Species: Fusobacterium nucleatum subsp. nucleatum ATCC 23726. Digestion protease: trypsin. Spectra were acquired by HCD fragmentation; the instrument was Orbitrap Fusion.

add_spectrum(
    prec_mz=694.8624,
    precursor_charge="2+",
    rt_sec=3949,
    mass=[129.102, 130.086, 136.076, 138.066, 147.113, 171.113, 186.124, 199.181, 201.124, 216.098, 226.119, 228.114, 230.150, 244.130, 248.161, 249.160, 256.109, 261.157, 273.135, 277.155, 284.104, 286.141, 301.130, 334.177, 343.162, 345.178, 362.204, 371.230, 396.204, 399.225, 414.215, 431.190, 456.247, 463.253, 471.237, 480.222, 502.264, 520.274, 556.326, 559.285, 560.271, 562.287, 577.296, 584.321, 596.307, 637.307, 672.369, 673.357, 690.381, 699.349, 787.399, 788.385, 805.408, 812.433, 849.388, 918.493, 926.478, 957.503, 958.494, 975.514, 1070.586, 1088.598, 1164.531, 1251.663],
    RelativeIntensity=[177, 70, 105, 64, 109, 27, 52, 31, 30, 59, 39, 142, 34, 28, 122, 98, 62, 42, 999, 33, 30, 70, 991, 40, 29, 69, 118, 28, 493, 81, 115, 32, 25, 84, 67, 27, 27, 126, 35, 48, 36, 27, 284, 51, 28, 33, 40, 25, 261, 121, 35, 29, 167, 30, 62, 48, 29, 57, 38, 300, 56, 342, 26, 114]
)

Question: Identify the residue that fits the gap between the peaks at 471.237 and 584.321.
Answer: Spacing 113.084 -> leucine or isoleucine (L/I), residue mass 113.084.

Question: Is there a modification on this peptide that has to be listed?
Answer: No, there is none to report.

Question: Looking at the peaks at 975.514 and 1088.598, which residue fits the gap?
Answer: The difference is 113.084, which corresponds to leucine or isoleucine (L/I), residue mass 113.084.

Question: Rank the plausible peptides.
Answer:
  HYIGIDLGGTNTK (very high, 99%)

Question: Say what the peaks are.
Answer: y1-H2O (129.102), y1-NH3 (130.086), immonium Y (136.076), y1 (147.113), int IG (171.113), int TN (216.098), y2-H2O (230.150), y2 (248.161), int YI-CO (249.160), a2 (273.135), int YI (277.155), int GID (286.141), b2 (301.130), int YIG (334.177), int DLGG (343.162), y3-NH3 (345.178), y3 (362.204), b3-H2O (396.204), int IGID (399.225), b3 (414.215), y4 (463.253), b4 (471.237), y5-H2O (502.264), y5 (520.274), a5 (556.326), y6-H2O (559.285), y6-NH3 (560.271), b11-H2O++ (562.287), y6 (577.296), b5 (584.321), y7-H2O (672.369), y7-NH3 (673.357), y7 (690.381), b6 (699.349), y8-H2O (787.399), y8-NH3 (788.385), y8 (805.408), b7 (812.433), y9 (918.493), b9 (926.478), y10-H2O (957.503), y10-NH3 (958.494), y10 (975.514), y11-H2O (1070.586), y11 (1088.598), y12 (1251.663)

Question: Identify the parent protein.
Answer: Glucokinase (HMPREF0397_1096, D5RD11), residues 3 to 15.

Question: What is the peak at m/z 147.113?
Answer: What appears at m/z 147.113 is y1, namely the last residue (K), charge 1+.

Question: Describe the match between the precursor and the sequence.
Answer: Against the calculated m/z of 694.8621, the error is +0.5 ppm.